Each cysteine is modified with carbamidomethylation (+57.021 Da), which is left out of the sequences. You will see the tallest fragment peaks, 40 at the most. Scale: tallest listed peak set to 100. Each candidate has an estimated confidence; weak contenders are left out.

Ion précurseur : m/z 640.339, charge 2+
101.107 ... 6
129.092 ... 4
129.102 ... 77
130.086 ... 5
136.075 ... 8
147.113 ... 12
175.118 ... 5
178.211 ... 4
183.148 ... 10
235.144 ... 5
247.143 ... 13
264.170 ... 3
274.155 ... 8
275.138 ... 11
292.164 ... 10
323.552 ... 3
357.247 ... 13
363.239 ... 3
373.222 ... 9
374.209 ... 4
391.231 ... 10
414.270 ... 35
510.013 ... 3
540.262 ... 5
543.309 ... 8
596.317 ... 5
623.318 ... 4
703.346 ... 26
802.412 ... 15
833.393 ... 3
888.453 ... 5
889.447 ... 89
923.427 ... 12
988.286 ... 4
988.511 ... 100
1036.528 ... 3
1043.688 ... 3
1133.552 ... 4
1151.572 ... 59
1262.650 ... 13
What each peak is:
mz,ion
147.113,y1 +K
357.247,y3 +PL
414.270,y4 +G
543.309,y5 +E
703.346,y6 +C
802.412,y7 +V
889.447,y8 +S
988.511,y9 +V
1151.572,y10 +Y
292.164,b2 +KY
391.231,b3 +V
923.427,b8
1133.552,b10 +PL
129.102,y1-H2O
130.086,y1-NH3
274.155,b2-H2O
275.138,b2-NH3
373.222,b3-H2O
374.209,b3-NH3
101.107,a1
264.170,a2
363.239,a3
136.075,immonium Y
Assignment: KYVSVCEGPLK 99%
Mods: only the fixed ones | Theoretical neutral mass: 1278.6642 Da | Intensity explained: 85% | Precursor neutral mass: 1278.663 Da | Order not shown by the fragments: P9-L10

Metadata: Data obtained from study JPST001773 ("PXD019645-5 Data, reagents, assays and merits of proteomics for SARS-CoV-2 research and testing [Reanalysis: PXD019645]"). The sample was digested using trypsin. Instrument used: Orbitrap Fusion Lumos.